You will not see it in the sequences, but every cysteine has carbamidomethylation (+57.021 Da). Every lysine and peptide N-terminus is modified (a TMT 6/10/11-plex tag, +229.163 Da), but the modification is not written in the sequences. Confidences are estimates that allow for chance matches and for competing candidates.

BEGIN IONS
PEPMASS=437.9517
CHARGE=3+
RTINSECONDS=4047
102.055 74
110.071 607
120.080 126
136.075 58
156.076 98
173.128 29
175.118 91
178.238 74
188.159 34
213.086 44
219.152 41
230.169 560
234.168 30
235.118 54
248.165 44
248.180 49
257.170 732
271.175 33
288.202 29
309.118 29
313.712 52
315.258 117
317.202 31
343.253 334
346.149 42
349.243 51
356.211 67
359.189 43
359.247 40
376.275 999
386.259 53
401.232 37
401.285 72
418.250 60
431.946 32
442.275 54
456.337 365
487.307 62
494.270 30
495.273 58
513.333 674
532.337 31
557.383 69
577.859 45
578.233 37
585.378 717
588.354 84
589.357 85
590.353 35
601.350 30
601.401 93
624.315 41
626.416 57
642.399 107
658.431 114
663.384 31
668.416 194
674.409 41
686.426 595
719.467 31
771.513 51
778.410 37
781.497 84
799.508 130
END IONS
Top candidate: ILETLHK
How sure: 0.50
Other possibilities: LLETLHK, probability 0.50
Measured neutral mass: 1310.833 Da
Assignments (first sequence):
mz,ion
376.275,y1
257.170,y2(2+)
585.378,b3
513.333,y2
110.071,H immonium
686.426,b4
230.169,whole tag
456.337,b2
343.253,b1
668.416,b4-H2O
799.508,b5
315.258,a1
658.431,a4
781.497,b5-H2O
102.055,E immonium
557.383,a3
626.416,y3
313.712,y3(2+)
771.513,a5
359.247,y1-NH3
431.946,precursor-H2O(3+)

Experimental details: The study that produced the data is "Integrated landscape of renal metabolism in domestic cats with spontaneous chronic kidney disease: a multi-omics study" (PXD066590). Sampled organism(s): Felis catus. The sample: material: kidney cortex. The peptides come from proteins digested with trypsin. Instrument | Orbitrap Fusion Lumos.